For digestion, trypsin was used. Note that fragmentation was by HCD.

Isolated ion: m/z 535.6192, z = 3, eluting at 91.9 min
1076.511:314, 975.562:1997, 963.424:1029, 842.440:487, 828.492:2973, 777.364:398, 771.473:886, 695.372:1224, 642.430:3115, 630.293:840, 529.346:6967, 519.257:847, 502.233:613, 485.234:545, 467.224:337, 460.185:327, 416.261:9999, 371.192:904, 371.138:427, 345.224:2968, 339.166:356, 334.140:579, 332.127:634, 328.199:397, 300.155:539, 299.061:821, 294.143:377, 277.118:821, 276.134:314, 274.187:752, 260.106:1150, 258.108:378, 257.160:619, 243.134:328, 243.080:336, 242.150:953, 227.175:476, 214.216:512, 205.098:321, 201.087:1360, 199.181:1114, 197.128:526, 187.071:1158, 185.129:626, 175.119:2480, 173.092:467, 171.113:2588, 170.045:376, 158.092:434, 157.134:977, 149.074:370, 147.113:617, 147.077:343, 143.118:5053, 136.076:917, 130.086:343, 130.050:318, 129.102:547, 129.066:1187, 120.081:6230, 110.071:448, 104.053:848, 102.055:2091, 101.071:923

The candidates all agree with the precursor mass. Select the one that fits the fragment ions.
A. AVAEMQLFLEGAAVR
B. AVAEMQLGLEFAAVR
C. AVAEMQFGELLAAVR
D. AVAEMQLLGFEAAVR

Chosen: C (AVAEMQFGELLAAVR). The b and y ions that match come to 10 for A, 10 for B, 17 for C and 10 for D.

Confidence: 0.99
Identified fragments: imm. Q at 101.071; imm. E at 102.055; imm. M at 104.053; imm. F at 120.081; a2+ at 143.118; int LA-CO at 157.134; y1-NH3+ at 158.092; b2+ at 171.113; int AE-CO at 173.092; y1+ at 175.119; int LA at 185.129; int GE at 187.071; int LL-CO at 199.181; int AE at 201.087; int FG at 205.098; int LL at 227.175; b3+ at 242.150; int EL at 243.134; y2-NH3+ at 257.160; int MQ at 260.106; y2+ at 274.187; int QF at 276.134; int VAE at 300.155; y3-NH3+ at 328.199; int AEM at 332.127; int FGE at 334.140; y3+ at 345.224; b4+ at 371.192; y4+ at 416.261; int AEMQ at 460.185; b5+ at 502.233; y5+ at 529.346; b6+ at 630.293; y6+ at 642.430; y7+ at 771.473; b7+ at 777.364; y8+ at 828.492; b9+ at 963.424; y9+ at 975.562; b10+ at 1076.511